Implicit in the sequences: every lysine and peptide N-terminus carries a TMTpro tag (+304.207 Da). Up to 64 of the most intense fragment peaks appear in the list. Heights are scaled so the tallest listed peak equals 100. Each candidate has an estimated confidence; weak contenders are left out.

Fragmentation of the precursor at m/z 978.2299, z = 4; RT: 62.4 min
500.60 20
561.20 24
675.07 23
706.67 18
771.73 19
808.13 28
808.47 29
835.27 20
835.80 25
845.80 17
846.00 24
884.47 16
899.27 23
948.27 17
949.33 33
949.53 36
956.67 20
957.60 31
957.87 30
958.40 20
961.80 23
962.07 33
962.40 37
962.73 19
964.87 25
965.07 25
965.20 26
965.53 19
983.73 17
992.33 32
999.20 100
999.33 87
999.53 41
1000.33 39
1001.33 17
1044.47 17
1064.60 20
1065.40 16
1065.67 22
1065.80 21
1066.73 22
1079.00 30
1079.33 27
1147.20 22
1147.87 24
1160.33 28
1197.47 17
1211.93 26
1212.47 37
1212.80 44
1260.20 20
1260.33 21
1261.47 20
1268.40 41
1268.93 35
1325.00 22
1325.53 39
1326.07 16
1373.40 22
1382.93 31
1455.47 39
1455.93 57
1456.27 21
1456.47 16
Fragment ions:
999.33: y8
1455.93: b19^2
1268.40: b16^2
1325.53: b17^2
962.40: b6-H2O
1212.47: b15^2
992.33: b12^2
808.47: y13^2
1147.87: b14^2
561.20: y4
899.27: b10^2
675.07: y5
1373.40: y11
1065.80: b13^2
1260.33: y10
835.27: b9^2
1261.47: y10 isotope
Rank 1: ADNNFNKEQQN[Deamidated]AFYEILNM[Oxidation]PNLNEEQR picked at isotope +1 (0.55); or ADNNFNKEQ[Deamidated]QNAFYEILNM[Oxidation]PNLNEEQR picked at isotope +1 (0.05)

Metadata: The sample is from Homo sapiens. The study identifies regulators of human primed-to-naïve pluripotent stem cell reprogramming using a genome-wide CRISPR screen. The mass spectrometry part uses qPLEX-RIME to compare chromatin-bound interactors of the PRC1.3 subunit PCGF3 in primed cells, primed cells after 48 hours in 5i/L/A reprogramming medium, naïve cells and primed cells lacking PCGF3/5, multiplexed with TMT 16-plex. Protein digestion was performed with trypsin. The instrument in this experiment was Orbitrap Fusion Lumos; ions were fragmented by CID. The fragment scans are low resolution (about ±0.5 m/z).